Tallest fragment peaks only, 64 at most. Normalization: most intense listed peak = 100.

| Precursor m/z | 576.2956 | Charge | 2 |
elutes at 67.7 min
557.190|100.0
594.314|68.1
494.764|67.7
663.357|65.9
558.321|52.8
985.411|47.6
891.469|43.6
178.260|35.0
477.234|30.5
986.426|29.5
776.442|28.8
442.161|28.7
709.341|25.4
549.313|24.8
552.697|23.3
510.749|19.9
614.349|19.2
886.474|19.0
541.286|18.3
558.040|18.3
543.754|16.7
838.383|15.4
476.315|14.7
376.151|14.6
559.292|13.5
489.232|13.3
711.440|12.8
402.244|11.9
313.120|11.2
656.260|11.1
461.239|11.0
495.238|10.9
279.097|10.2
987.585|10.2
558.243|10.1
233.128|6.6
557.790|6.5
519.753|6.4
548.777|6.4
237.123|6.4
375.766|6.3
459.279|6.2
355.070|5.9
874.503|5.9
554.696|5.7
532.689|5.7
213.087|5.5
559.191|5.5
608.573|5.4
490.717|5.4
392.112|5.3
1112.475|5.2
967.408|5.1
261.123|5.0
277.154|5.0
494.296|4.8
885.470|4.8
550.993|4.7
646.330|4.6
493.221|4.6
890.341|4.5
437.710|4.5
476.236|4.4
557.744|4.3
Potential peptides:
#1 YPDINFNRL (almost certain)
Molecular formula: C53H78N14O15
Calculated monoisotopic mass: 1150.5771 Da
Mass error: -0.4 ppm
Backbone bonds with an ion: 7 of 8
Species: Homo sapiens
Fragment assignments: a(2) (233.128); b(2) (261.123); b(3) (376.151); y(3) (402.244); a(4) (461.239); b(4) (489.232); y(8) 2+ (494.764); b(8) 2+ (510.749); y(4) (549.313); y(5)-NH3 (646.330); y(5) (663.357); y(6) (776.442); y(7) (891.469)

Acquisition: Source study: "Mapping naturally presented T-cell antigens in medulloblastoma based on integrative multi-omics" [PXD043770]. Material from Homo sapiens was analysed. Sample conditions: material: brain tumor tissue; clinical group: medulloblastoma; extract: HLA class I immunoprecipitation (W6/32). No digest: the peptides were measured without adding a protease. Spectra were acquired by CID fragmentation; the instrument was Orbitrap Fusion Lumos.